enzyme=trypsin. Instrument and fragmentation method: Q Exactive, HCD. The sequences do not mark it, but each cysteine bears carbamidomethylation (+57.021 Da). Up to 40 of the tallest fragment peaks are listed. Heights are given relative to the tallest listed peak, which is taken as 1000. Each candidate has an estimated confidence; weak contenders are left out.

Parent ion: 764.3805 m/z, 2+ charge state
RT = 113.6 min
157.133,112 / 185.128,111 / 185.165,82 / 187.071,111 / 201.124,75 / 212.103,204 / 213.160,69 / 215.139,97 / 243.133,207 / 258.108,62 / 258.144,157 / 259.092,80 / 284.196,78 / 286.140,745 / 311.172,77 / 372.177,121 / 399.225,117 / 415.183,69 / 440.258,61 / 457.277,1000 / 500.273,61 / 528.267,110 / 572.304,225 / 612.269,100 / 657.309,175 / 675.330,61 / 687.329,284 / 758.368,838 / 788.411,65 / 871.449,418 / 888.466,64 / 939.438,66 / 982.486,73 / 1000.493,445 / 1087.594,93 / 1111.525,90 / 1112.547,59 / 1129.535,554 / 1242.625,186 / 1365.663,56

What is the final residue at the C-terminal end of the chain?
Lysine (K)

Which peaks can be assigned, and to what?
| m/z | ion |
|---|---|
| 157.133 | internal IA-CO |
| 185.128 | internal IA |
| 185.165 | internal VL-CO |
| 187.071 | b2 |
| 212.103 | internal PN |
| 213.160 | internal VL |
| 215.139 | internal LE-CO |
| 243.133 | internal LE |
| 258.144 | a3 |
| 259.092 | internal EE |
| 286.140 | b3 |
| 311.172 | internal PNV |
| 372.177 | internal LEE |
| 399.225 | b4 |
| 415.183 | internal IADD |
| 457.277 | y4 |
| 500.273 | a5 |
| 528.267 | b5 |
| 572.304 | y5 |
| 657.309 | b6 |
| 687.329 | y6 |
| 758.368 | y7 |
| 871.449 | y8 |
| 982.486 | y9-H2O |
| 1000.493 | y9 |
| 1111.525 | y10-H2O |
| 1129.535 | y10 |
| 1242.625 | y11 |

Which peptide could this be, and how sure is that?
ADVLEEIADDPNVK (99%)